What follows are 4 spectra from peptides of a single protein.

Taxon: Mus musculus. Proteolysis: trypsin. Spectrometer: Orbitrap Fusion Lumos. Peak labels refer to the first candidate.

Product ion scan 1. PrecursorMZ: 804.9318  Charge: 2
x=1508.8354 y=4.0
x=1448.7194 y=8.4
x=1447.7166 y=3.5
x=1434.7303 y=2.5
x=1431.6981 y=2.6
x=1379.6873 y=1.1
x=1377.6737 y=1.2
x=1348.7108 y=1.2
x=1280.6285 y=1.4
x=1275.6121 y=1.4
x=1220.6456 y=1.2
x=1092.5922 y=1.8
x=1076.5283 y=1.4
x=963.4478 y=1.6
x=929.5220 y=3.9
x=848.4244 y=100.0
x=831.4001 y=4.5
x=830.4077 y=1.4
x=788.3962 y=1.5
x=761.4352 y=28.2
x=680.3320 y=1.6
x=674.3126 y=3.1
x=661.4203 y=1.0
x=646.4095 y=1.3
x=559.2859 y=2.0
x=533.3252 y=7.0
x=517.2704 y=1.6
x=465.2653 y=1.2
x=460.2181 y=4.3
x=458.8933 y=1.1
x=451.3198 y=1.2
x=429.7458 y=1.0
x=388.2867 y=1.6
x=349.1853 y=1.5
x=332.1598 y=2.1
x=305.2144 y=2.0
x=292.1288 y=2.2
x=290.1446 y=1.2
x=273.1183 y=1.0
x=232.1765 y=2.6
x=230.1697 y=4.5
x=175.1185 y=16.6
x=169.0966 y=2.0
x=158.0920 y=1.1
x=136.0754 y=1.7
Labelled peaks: 175.1185 -> y_1; 290.1446 -> y_2; 517.2704 -> y_4; 680.3320 -> y_5; 848.4244 -> y_7; 963.4478 -> y_8; 1076.5283 -> y_9; 533.3252 -> b_1; 646.4095 -> b_2; 761.4352 -> b_3; 929.5220 -> b_5; 465.2653 -> b_5++; 1092.5922 -> b_6; 1220.6456 -> b_7; 1434.7303 -> b_9; 158.0920 -> y_1-NH3; 273.1183 -> y_2-NH3; 332.1598 -> y_5-NH3++; 830.4077 -> y_7-H2O; 831.4001 -> y_7-NH3; 169.0966 -> internal-PA; 292.1288 -> internal-YQ; 460.2181 -> internal-PAYQ; 559.2859 -> internal-PAYQV; 674.3126 -> internal-PAYQVD; 136.0754 -> immonium Y; 305.2144 -> cleaved tag
Match: (+304.21)-K(+100.02)LDPAYQVDR [90%]

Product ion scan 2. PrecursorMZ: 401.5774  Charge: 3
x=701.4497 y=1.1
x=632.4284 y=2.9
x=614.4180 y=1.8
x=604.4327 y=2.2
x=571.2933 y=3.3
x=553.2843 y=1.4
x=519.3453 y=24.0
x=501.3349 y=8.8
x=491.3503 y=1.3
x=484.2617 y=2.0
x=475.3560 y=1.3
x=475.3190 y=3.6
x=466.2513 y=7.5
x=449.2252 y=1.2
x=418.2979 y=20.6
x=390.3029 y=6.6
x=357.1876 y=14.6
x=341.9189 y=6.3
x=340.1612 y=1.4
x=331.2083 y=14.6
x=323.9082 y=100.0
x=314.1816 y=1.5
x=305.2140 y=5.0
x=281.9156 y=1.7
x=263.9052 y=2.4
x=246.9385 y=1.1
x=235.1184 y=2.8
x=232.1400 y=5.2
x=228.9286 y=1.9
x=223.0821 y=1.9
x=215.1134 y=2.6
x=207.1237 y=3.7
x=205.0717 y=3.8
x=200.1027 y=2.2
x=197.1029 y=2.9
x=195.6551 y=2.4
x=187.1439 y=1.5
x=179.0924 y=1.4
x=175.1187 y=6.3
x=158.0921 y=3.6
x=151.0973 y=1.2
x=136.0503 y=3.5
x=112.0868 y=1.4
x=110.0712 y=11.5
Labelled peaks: 175.1187 -> y_1; 232.1400 -> y_2; 331.2083 -> y_3; 484.2617 -> y_4; 571.2933 -> y_5; 418.2979 -> b_1; 519.3453 -> b_2; 632.4284 -> b_3; 158.0921 -> y_1-NH3; 215.1134 -> y_2-NH3; 314.1816 -> y_3-NH3; 466.2513 -> y_4-H2O; 553.2843 -> y_5-H2O; 501.3349 -> b_2-H2O; 614.4180 -> b_3-H2O; 701.4497 -> b_4-H2O; 390.3029 -> a_1; 491.3503 -> a_2; 604.4327 -> a_3; 340.1612 -> internal-SH(+15.99)V; 110.0712 -> immonium H; 112.0868 -> immonium R-NH3; 305.2140 -> cleaved tag
Match: (+304.21)-ITISH(+15.99)VGR [90%]

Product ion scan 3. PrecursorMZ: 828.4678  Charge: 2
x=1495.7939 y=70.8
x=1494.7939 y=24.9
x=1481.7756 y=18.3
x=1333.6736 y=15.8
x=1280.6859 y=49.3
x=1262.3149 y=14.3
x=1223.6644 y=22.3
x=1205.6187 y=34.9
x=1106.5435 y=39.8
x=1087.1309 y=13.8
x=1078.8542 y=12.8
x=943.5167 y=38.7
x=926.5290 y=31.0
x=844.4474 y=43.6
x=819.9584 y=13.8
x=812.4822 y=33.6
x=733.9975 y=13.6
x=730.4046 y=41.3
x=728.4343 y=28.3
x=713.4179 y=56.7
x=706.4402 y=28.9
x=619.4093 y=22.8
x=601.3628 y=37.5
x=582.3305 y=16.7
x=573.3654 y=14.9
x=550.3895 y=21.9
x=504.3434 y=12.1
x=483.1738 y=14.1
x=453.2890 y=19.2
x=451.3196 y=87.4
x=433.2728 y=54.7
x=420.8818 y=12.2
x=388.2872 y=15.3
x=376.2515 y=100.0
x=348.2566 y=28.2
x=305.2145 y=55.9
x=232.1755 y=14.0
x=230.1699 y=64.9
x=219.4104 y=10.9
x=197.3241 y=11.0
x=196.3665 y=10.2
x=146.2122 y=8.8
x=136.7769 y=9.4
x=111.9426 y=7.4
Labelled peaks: 451.3196 -> y_1; 550.3895 -> y_2; 713.4179 -> y_3; 812.4822 -> y_4; 926.5290 -> y_5; 1223.6644 -> y_8; 1280.6859 -> y_9; 376.2515 -> b_1; 433.2728 -> b_2; 601.3628 -> b_4; 730.4046 -> b_5; 844.4474 -> b_6; 943.5167 -> b_7; 1106.5435 -> b_8; 1205.6187 -> b_9; 348.2566 -> a_1; 573.3654 -> a_4; 819.9584 -> precursor-NH3++; 305.2145 -> cleaved tag
Match: (+304.21)-AGPAENVM(+31.99)VK(+304.21) [90%]

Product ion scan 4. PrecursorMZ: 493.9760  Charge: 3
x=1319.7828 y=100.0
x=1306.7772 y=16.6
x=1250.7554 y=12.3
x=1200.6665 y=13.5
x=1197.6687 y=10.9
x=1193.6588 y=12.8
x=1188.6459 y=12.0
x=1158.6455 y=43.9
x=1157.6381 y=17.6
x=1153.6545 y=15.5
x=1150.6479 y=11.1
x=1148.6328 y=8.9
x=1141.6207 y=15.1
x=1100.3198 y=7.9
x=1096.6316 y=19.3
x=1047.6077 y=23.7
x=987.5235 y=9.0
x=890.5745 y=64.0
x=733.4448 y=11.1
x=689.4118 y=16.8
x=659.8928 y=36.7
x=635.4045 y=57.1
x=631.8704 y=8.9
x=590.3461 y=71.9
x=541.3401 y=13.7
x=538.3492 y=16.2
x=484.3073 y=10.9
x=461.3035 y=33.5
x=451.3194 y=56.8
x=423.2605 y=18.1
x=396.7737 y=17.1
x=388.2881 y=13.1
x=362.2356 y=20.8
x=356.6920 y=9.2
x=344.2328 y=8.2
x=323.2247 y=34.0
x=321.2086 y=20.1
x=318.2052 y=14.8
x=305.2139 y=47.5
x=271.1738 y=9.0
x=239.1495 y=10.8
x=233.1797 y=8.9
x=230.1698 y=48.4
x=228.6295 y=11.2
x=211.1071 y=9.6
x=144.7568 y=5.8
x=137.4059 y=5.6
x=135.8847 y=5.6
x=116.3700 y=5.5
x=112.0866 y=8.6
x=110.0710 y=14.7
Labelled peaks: 451.3194 -> y_1; 538.3492 -> y_2; 635.4045 -> y_3; 318.2052 -> y_3++; 890.5745 -> y_5; 362.2356 -> b_1; 461.3035 -> b_2; 590.3461 -> b_3; 689.4118 -> b_4; 423.2605 -> b_5++; 112.0866 -> immonium R-NH3; 305.2139 -> cleaved tag
Match: (+304.21)-GVEVRPSK(+304.21) [99%]

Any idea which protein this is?
Myosin-binding protein C, fast-type (Mybpc2, Q5XKE0).

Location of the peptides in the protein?
KLDPAYQVDR (256-265), GVEVRPSK (470-477), ITISHVGR (479-486), AGPAENVMVK (928-937).

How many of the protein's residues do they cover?
Residues covered: 36; residues in the protein: 1136; coverage: 3%.